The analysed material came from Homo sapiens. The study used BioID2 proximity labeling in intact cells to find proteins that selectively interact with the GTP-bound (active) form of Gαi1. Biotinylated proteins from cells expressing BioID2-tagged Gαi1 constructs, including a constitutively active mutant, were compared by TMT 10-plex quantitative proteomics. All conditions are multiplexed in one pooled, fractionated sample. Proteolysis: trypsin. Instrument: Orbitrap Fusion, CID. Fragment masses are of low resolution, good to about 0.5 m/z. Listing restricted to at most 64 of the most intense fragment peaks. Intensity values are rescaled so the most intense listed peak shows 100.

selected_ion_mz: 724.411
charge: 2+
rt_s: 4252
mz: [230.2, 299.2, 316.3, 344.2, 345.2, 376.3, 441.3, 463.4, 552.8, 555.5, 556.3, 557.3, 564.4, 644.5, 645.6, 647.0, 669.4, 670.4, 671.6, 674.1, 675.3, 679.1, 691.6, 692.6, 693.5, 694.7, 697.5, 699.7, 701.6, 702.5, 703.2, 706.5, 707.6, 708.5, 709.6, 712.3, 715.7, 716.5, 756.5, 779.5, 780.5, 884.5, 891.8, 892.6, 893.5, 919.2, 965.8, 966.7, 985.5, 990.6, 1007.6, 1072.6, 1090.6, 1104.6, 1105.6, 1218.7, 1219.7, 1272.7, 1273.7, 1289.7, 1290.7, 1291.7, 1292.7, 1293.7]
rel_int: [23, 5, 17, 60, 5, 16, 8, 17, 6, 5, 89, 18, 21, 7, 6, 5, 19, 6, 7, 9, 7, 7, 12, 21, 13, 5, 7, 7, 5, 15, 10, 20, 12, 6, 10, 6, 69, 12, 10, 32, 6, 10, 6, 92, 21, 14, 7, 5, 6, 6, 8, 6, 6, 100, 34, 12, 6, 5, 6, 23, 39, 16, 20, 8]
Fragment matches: y1 +K(tmt) = 376.3 | y2 +S = 463.4 | y3 +T = 564.4 | y4 +Q = 692.6 | y5 +S = 779.5 | y6 +L = 892.6 | y7 +D = 1007.6 | y8 +P = 1104.6 | y8++ = 552.8 | b1 +(tmt)-N = 344.2 | b2 +P = 441.3 | b3 +D = 556.3 | b4 +L = 669.4 | b5 +S = 756.5 | b6 +Q = 884.5 | b7 +T = 985.5 | b8 +S = 1072.6 | y7-NH3 = 990.6 | a1 = 316.3 | prec-H2O++ = 715.7 | b3 13C = 557.3 | b4 13C = 670.4 | y5 13C = 780.5 | y6 13C = 893.5 | y8 13C = 1105.6
Hits:
1. (tmt)-NPDLSQTSK(tmt) 99%
Bond coverage: 8 of 8
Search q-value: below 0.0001
Protein: Zinc finger protein 592 (ZNF592, Q92610)
Protein's organism: Homo sapiens
Observed mass: 1446.807 Da